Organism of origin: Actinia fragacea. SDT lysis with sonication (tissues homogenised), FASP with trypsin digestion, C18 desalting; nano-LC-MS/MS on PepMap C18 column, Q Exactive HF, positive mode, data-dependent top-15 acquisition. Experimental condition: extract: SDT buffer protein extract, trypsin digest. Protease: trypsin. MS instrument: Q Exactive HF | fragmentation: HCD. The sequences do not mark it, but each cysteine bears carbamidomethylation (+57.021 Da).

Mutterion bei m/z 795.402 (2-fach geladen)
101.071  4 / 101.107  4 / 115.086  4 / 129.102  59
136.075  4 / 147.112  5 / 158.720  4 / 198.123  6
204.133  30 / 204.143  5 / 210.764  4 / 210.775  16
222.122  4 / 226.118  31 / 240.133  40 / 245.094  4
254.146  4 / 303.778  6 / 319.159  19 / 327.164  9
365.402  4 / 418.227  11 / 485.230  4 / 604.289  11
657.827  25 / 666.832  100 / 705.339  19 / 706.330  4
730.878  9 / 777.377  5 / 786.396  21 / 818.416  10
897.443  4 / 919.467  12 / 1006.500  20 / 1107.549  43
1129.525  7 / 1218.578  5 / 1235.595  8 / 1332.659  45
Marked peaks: 101.071 imm Q | 101.107 imm K | 129.102 y1-18 | 147.112 y1 | 198.123 int. PQ-28 | 204.133 y2 | 226.118 int. PQ | 240.133 b2-18 | 319.159 y3 | 327.164 int. PQT | 418.227 y4 | 604.289 y6 | 657.827 y13-18^2+ | 666.832 y13^2+ | 705.339 y7 | 730.878 y14^2+ | 786.396 precursor-18^2+ | 818.416 y8 | 919.467 y9 | 1006.500 y10 | 1107.549 y11 | 1218.578 y12-17 | 1235.595 y12 | 1332.659 y13
Best hit: EKPQTSTITGEVN[Deamidated]GK
Probability: 99%
Modified residues: deamidation on N13
Bonds covered: 13 of 14
From protein: Ribosome-binding protein 1-like (LOC116301044, A0A6P8IH09)
Location: 210-224
Measured neutral mass: 1588.789 Da
Order not fixed by the main ion series: G10-E11